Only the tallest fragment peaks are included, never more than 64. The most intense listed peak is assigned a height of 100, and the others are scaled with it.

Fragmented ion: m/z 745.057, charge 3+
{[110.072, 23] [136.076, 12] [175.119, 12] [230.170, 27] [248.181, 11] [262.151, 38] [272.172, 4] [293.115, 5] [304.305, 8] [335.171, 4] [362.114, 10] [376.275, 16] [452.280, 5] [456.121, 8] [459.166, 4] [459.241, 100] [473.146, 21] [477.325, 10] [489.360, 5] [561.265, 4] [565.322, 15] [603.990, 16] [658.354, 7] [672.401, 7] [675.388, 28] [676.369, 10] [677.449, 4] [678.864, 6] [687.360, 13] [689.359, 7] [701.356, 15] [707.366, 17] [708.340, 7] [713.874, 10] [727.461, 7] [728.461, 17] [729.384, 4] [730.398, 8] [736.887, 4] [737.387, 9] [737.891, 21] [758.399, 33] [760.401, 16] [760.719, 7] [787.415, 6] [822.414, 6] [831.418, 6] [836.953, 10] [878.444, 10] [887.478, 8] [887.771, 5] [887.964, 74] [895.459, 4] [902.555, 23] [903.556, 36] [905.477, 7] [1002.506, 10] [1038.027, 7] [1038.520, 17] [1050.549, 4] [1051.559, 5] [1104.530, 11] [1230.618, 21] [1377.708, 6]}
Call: [TMT6plex]-GGDPSK[TMT6plex]EPEPVVHYEI + a sodium ion in place of a proton (+21.982 Da) (site open)
P(correct): 0.40
Alternative assignments: something else, 0.60
Observed mass: 2232.149 Da
Explained peaks: 561.265 [y4] | 1104.530 [y9] | 887.964 [y13^2] | 459.241 [b3] | 565.322 [b7^2] | 1377.708 [b9] | 689.359 [b9^2] | 737.891 [b10^2] | 787.415 [b11^2] | 836.953 [b12^2] | 905.477 [b13^2] | 110.072 [imm(H)] | 136.076 [imm(Y)] | 230.170 [whole tag]

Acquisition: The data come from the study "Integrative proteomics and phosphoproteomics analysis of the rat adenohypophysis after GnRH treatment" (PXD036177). The biological source of the sample is Rattus norvegicus. Recorded for this sample: material: adenohypophysis; multiplexed conditions: negative control and GnRH (gonadorelin) treated. Proteolytic enzyme: trypsin. Instrument: Q Exactive HF; fragmentation: HCD.